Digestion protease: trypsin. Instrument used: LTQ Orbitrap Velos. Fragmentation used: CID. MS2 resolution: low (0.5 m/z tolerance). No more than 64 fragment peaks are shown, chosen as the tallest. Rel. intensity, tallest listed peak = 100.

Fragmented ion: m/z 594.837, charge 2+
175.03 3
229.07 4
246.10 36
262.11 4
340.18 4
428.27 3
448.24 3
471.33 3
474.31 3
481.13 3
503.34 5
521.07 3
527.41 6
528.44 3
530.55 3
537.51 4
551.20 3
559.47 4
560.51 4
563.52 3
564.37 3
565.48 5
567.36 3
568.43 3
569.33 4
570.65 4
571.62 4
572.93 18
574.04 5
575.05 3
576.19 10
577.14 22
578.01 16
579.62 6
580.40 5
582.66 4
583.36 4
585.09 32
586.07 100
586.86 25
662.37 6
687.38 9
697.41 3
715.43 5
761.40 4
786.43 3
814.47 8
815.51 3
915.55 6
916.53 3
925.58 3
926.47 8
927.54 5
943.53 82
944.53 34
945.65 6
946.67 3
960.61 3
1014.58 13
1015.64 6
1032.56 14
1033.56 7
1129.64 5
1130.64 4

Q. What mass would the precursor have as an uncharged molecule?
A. Subtract 1.00728 from the m/z and multiply the result by 2: 1187.659 Da.

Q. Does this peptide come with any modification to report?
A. No modifications to list.

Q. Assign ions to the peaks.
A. y1+ 175.03 | y2+ 246.10 | b4+ 428.27 | y4+ 474.31 | b5+ 527.41 | p-H2O++ 586.07 | y6+ 662.37 | a7+ 687.38 | b7-H2O+ 697.41 | b7+ 715.43 | y7+ 761.40 | b8+ 814.47 | b8+ isotope 815.51 | a9+ 915.55 | b9-H2O+ 925.58 | b9-NH3+ 926.47 | b9+ 943.53 | b9+ isotope 944.53 | b10+ 1014.58 | y10+ 1032.56 | y10+ isotope 1033.56

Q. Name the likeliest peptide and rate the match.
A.
1) RSALVSTVEAR: confident

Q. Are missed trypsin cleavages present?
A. 1; cleavage was missed after R1.

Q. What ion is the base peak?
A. Peak m/z 586.07 -> p-H2O++: the whole peptide after loss of water.